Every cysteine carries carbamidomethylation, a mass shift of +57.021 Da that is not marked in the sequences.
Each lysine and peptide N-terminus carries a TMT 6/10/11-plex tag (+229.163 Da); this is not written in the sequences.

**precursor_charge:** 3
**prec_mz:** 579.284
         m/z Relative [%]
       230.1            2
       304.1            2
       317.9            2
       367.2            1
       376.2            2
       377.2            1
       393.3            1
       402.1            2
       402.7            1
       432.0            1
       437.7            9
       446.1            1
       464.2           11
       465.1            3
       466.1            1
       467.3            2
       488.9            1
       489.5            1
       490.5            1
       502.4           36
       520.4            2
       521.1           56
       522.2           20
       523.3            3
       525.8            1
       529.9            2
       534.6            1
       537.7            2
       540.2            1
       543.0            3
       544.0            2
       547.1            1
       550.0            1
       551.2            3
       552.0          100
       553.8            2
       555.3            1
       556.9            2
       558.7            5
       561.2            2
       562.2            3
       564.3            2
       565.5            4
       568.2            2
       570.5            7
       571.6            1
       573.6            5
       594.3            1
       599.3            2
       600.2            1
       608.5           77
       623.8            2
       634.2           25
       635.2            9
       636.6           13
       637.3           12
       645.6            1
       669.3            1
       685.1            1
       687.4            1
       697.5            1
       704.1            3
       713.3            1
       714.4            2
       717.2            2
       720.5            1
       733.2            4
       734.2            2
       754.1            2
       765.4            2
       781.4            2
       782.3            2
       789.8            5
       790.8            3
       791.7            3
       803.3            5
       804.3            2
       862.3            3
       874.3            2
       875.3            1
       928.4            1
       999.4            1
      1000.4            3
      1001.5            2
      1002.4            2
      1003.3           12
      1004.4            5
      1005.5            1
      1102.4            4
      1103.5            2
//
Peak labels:
m/z 464.2: y3
m/z 521.1: y4
m/z 634.2: y5
m/z 733.2: y6
m/z 862.3: y7
m/z 704.1: b4
m/z 803.3: b5
m/z 874.3: b6
m/z 437.7: b6²⁺
m/z 1003.3: b7
m/z 502.4: b7²⁺
m/z 1102.4: b8
m/z 552.0: b8²⁺
m/z 608.5: b9²⁺
m/z 599.3: b9-H2O²⁺
m/z 636.6: b10²⁺ or y11-H2O²⁺
m/z 465.1: y3 isotope
m/z 522.2: y4 isotope
m/z 635.2: y5 isotope
m/z 734.2: y6 isotope
m/z 804.3: b5 isotope
m/z 875.3: b6 isotope
m/z 1004.4: b7 isotope
m/z 1103.5: b8 isotope
Peptide candidates:
1) TDEEVAEVIGCER - 99%
Mods: only the fixed ones | Molecular formula: C68[13C]4H119N18[15N]O28S | Calculated monoisotopic mass: 1734.8297 Da | Matched intensity: 74% | Organism: Saccharomyces cerevisiae | Precursor neutral mass: 1734.830 Da | Stretches of unproven order: T1-E4, C11-R13

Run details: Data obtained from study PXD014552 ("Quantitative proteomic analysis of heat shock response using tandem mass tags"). Species: Saccharomyces cerevisiae. Recorded for this sample: run type: fraction series; method: TMT 2-plex, multinotch SPS-MS3, Orbitrap Fusion; fraction: fraction 6. Fragment tolerance: 0.5 m/z.